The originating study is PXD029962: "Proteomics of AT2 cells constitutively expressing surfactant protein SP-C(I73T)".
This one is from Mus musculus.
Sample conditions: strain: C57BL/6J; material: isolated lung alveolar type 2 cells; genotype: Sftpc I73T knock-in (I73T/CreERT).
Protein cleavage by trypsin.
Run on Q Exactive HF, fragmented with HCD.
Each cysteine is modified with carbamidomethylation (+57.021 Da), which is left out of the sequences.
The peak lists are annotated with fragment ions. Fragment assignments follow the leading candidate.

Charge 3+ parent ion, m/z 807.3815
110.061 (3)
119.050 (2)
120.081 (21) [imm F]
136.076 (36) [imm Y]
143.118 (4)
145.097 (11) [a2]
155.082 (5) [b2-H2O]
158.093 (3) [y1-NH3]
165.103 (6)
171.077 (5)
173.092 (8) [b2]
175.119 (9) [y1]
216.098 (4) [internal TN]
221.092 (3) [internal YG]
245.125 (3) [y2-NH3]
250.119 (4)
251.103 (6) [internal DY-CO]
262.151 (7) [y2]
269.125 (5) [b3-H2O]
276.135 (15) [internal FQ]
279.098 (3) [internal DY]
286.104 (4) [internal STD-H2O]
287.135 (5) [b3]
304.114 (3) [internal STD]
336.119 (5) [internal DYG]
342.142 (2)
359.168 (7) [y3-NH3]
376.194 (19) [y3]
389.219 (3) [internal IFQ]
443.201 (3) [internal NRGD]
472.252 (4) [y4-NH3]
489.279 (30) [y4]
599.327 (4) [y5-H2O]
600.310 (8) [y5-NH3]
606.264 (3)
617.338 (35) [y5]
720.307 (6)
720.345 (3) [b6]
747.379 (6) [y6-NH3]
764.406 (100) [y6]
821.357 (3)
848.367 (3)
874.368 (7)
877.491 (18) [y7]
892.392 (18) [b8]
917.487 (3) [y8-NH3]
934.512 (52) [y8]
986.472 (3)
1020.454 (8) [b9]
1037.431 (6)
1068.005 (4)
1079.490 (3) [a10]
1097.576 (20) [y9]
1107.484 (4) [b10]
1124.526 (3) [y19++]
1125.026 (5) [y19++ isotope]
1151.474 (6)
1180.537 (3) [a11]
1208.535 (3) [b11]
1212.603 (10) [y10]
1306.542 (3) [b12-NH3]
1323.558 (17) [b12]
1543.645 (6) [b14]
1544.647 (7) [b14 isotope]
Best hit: ATNYNRGDQSTDYGIFQINSR
How sure: confident, 99%
Modifications: none
Precursor mass error: +3.1 ppm
Intensity explained: 89%
Source protein: Lysozyme C-2 (Lyz2, P08905)
Location: 60-80
Species: Mus musculus
Observed mass: 2419.123 Da